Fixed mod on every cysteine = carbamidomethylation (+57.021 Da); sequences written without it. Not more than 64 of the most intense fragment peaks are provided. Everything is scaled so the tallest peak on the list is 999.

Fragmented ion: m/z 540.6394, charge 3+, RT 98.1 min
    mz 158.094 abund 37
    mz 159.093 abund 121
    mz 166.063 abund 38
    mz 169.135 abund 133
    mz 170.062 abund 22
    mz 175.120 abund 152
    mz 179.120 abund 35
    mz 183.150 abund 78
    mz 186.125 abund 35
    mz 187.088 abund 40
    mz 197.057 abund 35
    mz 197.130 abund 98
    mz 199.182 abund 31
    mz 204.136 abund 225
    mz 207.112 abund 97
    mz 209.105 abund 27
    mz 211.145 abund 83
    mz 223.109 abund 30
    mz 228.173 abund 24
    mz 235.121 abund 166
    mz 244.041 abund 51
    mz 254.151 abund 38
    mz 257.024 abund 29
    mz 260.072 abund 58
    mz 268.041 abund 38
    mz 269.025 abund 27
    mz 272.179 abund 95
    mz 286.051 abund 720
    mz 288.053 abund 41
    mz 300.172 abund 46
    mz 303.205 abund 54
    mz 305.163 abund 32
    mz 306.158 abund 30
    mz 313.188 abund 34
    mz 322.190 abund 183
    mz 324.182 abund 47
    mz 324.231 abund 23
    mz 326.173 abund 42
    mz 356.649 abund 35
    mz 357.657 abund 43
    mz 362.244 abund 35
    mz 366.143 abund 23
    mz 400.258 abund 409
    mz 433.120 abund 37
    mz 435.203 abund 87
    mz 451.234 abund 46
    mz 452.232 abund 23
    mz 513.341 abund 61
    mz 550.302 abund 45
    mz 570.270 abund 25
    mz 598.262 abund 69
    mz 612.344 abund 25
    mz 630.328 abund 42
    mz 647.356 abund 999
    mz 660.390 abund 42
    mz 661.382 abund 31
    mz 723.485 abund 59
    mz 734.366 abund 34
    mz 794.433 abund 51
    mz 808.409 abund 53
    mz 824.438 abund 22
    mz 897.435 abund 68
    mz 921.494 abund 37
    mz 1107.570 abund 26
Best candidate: IWPHAEYPLIPVGK [secure]
Calculated monoisotopic mass: 1618.8871 Da
Matched intensity: 28%
Cleavages seen: 8 of 13
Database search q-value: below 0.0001
Order not fixed by the main ion series: I1-W2, H4-E6, P8-L9, G13-K14
Fragment matches:
    mz 158.094 abund 37 = ?
    mz 159.093 abund 121 = Imm-W
    mz 166.063 abund 38 = ?
    mz 169.135 abund 133 = ?
    mz 170.062 abund 22 = ?
    mz 175.120 abund 152 = ?
    mz 179.120 abund 35 = ?
    mz 183.150 abund 78 = ?
    mz 186.125 abund 35 = y2-H2O+
    mz 187.088 abund 40 = ?
    mz 197.057 abund 35 = ?
    mz 197.130 abund 98 = ?
    mz 199.182 abund 31 = ?
    mz 204.136 abund 225 = y2+
    mz 207.112 abund 97 = ?
    mz 209.105 abund 27 = ?
    mz 211.145 abund 83 = ?
    mz 223.109 abund 30 = ?
    mz 228.173 abund 24 = ?
    mz 235.121 abund 166 = ?
    mz 244.041 abund 51 = ?
    mz 254.151 abund 38 = internal-PVG
    mz 257.024 abund 29 = ?
    mz 260.072 abund 58 = ?
    mz 268.041 abund 38 = ?
    mz 269.025 abund 27 = ?
    mz 272.179 abund 95 = a2+
    mz 286.051 abund 720 = ?
    mz 288.053 abund 41 = ?
    mz 300.172 abund 46 = b2+
    mz 303.205 abund 54 = y3+
    mz 305.163 abund 32 = ?
    mz 306.158 abund 30 = internal-PHA
    mz 313.188 abund 34 = ?
    mz 322.190 abund 183 = ?
    mz 324.182 abund 47 = ?
    mz 324.231 abund 23 = internal-PLI
    mz 326.173 abund 42 = ?
    mz 356.649 abund 35 = ?
    mz 357.657 abund 43 = ?
    mz 362.244 abund 35 = y7++
    mz 366.143 abund 23 = ?
    mz 400.258 abund 409 = y4+
    mz 433.120 abund 37 = ?
    mz 435.203 abund 87 = internal-PHAE
    mz 451.234 abund 46 = ?
    mz 452.232 abund 23 = ?
    mz 513.341 abund 61 = y5+
    mz 550.302 abund 45 = ?
    mz 570.270 abund 25 = ?
    mz 598.262 abund 69 = internal-PHAEY
    mz 612.344 abund 25 = y11++
    mz 630.328 abund 42 = ?
    mz 647.356 abund 999 = ?
    mz 660.390 abund 42 = ?
    mz 661.382 abund 31 = ?
    mz 723.485 abund 59 = y7+
    mz 734.366 abund 34 = b6+
    mz 794.433 abund 51 = ?
    mz 808.409 abund 53 = ?
    mz 824.438 abund 22 = ?
    mz 897.435 abund 68 = b7+
    mz 921.494 abund 37 = ?
    mz 1107.570 abund 26 = b9+

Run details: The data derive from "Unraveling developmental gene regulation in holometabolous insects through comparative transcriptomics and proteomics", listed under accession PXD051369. The sample analysed here came from Bombyx mori. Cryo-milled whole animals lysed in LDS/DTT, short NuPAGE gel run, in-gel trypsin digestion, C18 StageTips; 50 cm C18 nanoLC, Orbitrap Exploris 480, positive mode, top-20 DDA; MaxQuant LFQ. Experimental condition: material: whole animal; time: egg, freshly laid (white); stage: egg. Enzyme: trypsin. Instrument = Orbitrap Exploris 480; fragmentation = HCD.